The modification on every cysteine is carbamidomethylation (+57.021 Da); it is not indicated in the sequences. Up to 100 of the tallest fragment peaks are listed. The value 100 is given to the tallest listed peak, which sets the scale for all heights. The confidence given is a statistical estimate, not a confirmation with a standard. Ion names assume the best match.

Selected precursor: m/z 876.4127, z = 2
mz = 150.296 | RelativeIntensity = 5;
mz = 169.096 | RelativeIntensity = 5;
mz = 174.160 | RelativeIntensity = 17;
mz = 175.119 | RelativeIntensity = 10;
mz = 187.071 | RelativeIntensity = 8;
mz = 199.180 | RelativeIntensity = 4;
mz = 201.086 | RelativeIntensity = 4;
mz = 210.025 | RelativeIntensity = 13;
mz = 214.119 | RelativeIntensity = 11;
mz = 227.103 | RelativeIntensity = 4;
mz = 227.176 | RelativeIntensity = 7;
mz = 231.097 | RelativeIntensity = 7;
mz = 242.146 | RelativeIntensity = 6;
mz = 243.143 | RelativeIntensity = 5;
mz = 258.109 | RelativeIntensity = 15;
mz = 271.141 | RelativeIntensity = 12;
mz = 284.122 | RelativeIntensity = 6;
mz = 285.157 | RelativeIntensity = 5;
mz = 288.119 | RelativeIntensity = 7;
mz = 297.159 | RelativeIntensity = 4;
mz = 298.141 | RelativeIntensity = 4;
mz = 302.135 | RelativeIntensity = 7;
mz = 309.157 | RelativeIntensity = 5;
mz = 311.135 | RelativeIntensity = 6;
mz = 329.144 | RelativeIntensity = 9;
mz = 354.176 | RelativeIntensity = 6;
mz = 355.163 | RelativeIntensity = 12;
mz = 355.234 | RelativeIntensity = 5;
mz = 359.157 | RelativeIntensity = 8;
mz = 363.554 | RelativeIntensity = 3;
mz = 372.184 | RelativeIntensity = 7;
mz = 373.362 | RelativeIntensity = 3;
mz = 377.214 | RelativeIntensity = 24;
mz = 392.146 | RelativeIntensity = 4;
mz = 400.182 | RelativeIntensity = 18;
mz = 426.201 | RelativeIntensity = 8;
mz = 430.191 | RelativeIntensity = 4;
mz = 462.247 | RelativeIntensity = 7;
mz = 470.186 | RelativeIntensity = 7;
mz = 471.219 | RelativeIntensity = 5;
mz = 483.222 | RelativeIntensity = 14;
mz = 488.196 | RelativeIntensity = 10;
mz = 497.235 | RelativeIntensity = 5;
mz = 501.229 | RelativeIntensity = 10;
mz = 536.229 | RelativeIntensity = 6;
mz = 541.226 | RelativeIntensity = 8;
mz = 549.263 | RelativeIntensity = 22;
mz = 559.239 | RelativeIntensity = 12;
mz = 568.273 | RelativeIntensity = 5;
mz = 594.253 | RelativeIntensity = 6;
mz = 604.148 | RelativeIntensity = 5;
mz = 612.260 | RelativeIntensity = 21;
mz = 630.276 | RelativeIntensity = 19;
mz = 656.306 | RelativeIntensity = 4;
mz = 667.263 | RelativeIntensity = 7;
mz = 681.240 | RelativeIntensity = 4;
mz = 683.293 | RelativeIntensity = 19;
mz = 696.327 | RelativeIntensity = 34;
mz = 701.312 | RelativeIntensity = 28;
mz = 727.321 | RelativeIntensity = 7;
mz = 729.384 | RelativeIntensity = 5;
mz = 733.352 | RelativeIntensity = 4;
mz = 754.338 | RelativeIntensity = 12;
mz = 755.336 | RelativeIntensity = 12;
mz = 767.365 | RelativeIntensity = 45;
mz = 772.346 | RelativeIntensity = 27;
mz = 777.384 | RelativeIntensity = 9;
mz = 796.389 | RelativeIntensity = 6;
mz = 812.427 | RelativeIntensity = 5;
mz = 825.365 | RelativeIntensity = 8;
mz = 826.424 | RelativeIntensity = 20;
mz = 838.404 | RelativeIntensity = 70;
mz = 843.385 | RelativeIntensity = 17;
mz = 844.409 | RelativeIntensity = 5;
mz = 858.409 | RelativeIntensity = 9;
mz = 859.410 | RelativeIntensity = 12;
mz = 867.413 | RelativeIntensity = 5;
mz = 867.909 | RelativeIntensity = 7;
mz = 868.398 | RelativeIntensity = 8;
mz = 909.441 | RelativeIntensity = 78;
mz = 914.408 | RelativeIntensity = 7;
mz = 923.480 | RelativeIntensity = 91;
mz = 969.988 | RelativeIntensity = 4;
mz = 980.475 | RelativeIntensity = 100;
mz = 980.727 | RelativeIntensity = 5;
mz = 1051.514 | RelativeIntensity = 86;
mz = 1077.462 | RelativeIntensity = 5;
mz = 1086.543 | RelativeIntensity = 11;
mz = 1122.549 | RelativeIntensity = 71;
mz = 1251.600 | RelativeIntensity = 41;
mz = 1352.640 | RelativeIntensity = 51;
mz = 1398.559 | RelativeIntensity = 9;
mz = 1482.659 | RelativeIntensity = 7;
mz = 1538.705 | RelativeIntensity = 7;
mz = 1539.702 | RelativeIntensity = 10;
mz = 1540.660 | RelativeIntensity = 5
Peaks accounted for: {"y1": 175.12, "internal GE": 187.07, "internal EA": 201.09, "b3": 214.12, "internal ET": 231.10, "a4": 243.14, "internal AGE": 258.11, "b4": 271.14, "internal TEA-H2O": 284.12, "internal AAAA": 285.16, "internal GET": 288.12, "internal TEA": 302.14, "internal AAGE": 329.14, "internal AGET": 359.16, "y3": 377.21, "b5": 400.18, "b6-H2O": 483.22, "b6": 501.23, "y5": 549.26, "b7-H2O": 612.26, "b7": 630.28, "b8-H2O": 683.29, "y6": 696.33, "b8": 701.31, "b9-H2O": 754.34, "y7": 767.37, "b9": 772.35, "b10-H2O": 825.37, "y8": 838.40, "b10": 843.39, "precursor-H2O^2": 867.41, "precursor-H2O^2 iso1": 867.91, "y9": 909.44, "y10": 980.48, "y11": 1051.51, "y12": 1122.55, "y13": 1251.60, "y14": 1352.64, "y16": 1538.71, "y16 iso1": 1539.70}
Proposed sequence: AAAGETEAAAAAAFGDTTR (near certain, 99%)
PTMs: none | Formula: C72H114N22O29 | Error: -0.8 ppm | Bonds covered: 14 of 18

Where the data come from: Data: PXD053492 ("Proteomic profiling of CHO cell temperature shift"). The sample was taken from Cricetulus griseus. Recorded for this sample: strain: CHO-K1 (monoclonal antibody producing); material: cells; medium: SFM-II; treatment: temperature shift to 31 °C. The enzyme used for digestion was trypsin. Instrument and fragmentation method: Orbitrap Eclipse, HCD.